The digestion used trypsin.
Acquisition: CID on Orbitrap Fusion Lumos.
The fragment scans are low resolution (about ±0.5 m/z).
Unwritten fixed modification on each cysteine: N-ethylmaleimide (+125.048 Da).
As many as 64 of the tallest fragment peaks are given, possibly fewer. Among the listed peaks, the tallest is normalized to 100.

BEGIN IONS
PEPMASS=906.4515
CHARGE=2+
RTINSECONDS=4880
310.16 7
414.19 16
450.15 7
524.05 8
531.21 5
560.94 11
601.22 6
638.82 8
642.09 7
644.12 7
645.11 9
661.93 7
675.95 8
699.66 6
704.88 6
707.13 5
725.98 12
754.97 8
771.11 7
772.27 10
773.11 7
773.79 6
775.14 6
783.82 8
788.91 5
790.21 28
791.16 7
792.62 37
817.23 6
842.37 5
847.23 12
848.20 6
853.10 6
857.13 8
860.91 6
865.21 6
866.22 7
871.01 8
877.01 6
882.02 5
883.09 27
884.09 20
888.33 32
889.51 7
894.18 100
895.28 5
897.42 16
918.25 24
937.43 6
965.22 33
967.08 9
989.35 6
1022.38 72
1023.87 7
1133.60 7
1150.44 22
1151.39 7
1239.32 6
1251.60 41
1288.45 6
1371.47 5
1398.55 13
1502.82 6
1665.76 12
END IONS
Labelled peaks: 310.16 is y2 +YK | 524.05 is y4 +TL | 725.98 is y6 +SD | 894.18 is y8 +PA | 965.22 is y9 +A | 1022.38 is y10 +G | 1150.44 is y11 +Q | 1251.60 is y12 +T | 1398.55 is y13 +F | 699.66 is y13^2 | 792.62 is y14^2 +W | 414.19 is b3 +INW | 560.94 is b4 +F | 790.21 is b6 +TQ | 847.23 is b7 +G | 918.25 is b8 +A | 1288.45 is b12 | 1665.76 is b15 +TLY | 783.82 is y14-H2O^2 | 644.12 is b5-H2O | 645.11 is b5-NH3 | 772.27 is b6-H2O | 1371.47 is b13-H2O | 897.42 is p-H2O^2 | 791.16 is b6 M+1 | 848.20 is b7 M+1 | 895.28 is y8 M+1 | 1151.39 is y11 M+1
First choice: INWFTQGAPASDTLYK - 0.99
Modifications: none; Formula: C84H122N20O25; Monoisotopic mass: 1810.8890 Da; Error: -0.3 ppm; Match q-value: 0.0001